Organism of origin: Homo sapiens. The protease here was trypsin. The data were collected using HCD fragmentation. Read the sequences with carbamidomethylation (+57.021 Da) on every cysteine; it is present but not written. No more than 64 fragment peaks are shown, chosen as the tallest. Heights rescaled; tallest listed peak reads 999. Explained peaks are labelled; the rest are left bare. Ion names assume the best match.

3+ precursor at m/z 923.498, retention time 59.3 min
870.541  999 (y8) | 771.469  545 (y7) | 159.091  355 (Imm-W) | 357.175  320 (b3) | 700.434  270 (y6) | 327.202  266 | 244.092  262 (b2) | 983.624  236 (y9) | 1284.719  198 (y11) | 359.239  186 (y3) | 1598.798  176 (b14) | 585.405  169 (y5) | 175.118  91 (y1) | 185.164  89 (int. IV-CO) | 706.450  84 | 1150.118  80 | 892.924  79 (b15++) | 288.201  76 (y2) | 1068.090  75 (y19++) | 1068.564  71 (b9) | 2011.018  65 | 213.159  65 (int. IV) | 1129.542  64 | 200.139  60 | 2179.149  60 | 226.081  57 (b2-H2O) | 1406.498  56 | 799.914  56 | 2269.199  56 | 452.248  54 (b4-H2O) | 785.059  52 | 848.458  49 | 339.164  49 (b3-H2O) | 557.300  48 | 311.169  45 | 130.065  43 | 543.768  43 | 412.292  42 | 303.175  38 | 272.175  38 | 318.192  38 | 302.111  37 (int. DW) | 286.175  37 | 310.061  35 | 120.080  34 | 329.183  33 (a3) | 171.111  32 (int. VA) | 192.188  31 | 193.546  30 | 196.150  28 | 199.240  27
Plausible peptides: {"ENIIYLANHQSTVDWIVADILAIR selected as M+1": 0.90}
Modified residues: none
Calculated monoisotopic mass: 2766.4705 Da
Bonds covered: 14 of 23
Organism: Homo sapiens
Residues whose order the peaks leave open: E1-N2, I4-Y5, L6-H9, Q10-V13